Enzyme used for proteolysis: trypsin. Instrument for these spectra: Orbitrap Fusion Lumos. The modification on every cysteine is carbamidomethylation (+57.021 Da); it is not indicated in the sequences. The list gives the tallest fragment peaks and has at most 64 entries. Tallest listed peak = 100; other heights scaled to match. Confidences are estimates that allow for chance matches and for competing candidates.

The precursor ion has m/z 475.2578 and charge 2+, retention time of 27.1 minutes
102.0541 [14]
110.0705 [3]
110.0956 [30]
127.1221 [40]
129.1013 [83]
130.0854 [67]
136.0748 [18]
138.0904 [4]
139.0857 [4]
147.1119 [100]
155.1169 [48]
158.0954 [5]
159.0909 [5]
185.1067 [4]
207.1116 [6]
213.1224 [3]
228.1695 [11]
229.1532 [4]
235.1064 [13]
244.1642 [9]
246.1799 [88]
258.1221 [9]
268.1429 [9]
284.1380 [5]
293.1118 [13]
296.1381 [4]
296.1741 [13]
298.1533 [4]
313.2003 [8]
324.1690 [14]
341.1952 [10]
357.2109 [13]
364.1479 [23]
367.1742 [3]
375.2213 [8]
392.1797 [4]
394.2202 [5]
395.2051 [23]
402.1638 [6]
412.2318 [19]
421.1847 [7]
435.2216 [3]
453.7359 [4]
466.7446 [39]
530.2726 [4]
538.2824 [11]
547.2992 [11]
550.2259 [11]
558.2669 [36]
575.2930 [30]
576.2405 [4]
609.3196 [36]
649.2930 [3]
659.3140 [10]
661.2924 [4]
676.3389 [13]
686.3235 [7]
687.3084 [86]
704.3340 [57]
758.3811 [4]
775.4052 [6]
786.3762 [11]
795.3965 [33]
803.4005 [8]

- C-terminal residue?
  Lysine, K.

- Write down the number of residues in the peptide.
  Residues: 7.

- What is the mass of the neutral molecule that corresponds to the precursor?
  948.501 Da [(m/z − 1.00728) × 2].

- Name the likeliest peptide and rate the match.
  [Delta:H(2)C(2)]-KWAYEVK - 0.90

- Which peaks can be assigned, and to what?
  y1 = 147.1119 | y2 = 246.1799 | y3 = 375.2213 | y4 = 538.2824 | y5 = 609.3196 | y6 = 795.3965 | b1 = 155.1169 | b2 = 341.1952 | b3 = 412.2318 | b4 = 575.2930 | b5 = 704.3340 | b6 = 803.4005 | y1-H2O = 129.1013 | y1-NH3 = 130.0854 | y2-H2O = 228.1695 | y2-NH3 = 229.1532 | y3-H2O = 357.2109 | b2-NH3 = 324.1690 | b3-H2O = 394.2202 | b3-NH3 = 395.2051 | b4-NH3 = 558.2669 | b5-H2O = 686.3235 | b5-NH3 = 687.3084 | b6-NH3 = 786.3762 | a1 = 127.1221 | a2 = 313.2003 | a4 = 547.2992 | a5 = 676.3389 | a6 = 775.4052 | precursor-NH3^2+ = 466.7446 | internal-AY-CO = 207.1116 | internal-AY = 235.1064 | internal-WA = 258.1221 | internal-YE = 293.1118 | internal-AYE = 364.1479 | internal-YEV = 392.1797 | internal-WAY = 421.1847 | internal-WAYE = 550.2259 | immonium E = 102.0541 | immonium Y = 136.0748 | immonium W = 159.0909

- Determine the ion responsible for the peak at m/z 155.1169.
  m/z: 155.1169 | Ion: b1 | Description: the first residue (K), charge 1+